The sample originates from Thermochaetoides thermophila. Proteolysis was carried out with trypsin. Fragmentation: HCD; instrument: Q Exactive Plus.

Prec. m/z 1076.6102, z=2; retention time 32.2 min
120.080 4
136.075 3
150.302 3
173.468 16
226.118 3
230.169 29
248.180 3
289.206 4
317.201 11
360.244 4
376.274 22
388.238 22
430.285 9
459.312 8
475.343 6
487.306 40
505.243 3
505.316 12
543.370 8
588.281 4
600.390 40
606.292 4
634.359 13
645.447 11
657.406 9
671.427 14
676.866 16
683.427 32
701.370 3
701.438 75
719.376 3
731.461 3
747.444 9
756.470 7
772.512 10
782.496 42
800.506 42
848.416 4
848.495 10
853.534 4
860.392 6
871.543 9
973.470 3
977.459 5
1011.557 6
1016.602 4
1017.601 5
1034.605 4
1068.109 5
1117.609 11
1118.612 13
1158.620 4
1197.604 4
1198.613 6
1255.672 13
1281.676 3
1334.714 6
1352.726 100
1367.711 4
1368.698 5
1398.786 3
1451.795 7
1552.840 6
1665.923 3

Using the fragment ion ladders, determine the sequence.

Precursor m/z = 1076.6102, charge = 2+, neutral mass = 2151.206 Da.

y ladder, read from the C-terminal end, beginning with water plus a proton (19.018):
y1 376.274: +357.256 = K(+229.16)
y2 505.316: +129.042 = E
y3 634.359: +129.043 = E
y4 747.444: +113.085 = L/I
y5 848.495: +101.051 = T
y6 1011.557: +163.062 = Y
y7 1158.620: +147.063 = F
y8 1255.672: +97.052 = P
y9 1352.726: +97.054 = P
y10 1451.795: +99.069 = V
y11 1552.840: +101.045 = T
y12 1665.923: +113.083 = L/I
Step from the last y ion to MH+: 486.29 = a gap that may be A + W, after taking off the terminal +229.16 (this step gives no order)

The b-ion series, read from the N-terminus, with a start of 1.007 (one proton):
b1 317.201: +316.194 = S with the terminal +229.16
b2 388.238: +71.037 = A
b3 487.306: +99.068 = V
b4 600.390: +113.084 = L/I
b5 701.438: +101.048 = T
b6 800.506: +99.068 = V

Match: (tmt)-SAVLTVPPFYTIEEK(tmt), calculated mass 2151.223 Da. Telling L from I takes more than these masses.

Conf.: 0.90
Fragment matches: y1 = 376.274 | y2 = 505.316 | y3 = 634.359 | y4 = 747.444 | y5 = 848.495 | y6 = 1011.557 | y7 = 1158.620 | y8 = 1255.672 | y9 = 1352.726 | y9++ = 676.866 | y10 = 1451.795 | y11 = 1552.840 | y12 = 1665.923 | b1 = 317.201 | b2 = 388.238 | b3 = 487.306 | b4 = 600.390 | b5 = 701.438 | b6 = 800.506 | y9-H2O = 1334.714 | b5-H2O = 683.427 | b6-H2O = 782.496 | a1 = 289.206 | a2 = 360.244 | a3 = 459.312 | a6 = 772.512 | precursor-NH3++ = 1068.109 | int(PPFY) = 505.243 | int(PPFYT) = 606.292 | int(PPFYTI) = 719.376 | Imm-F = 120.080 | Imm-Y = 136.075 | tag ion = 230.169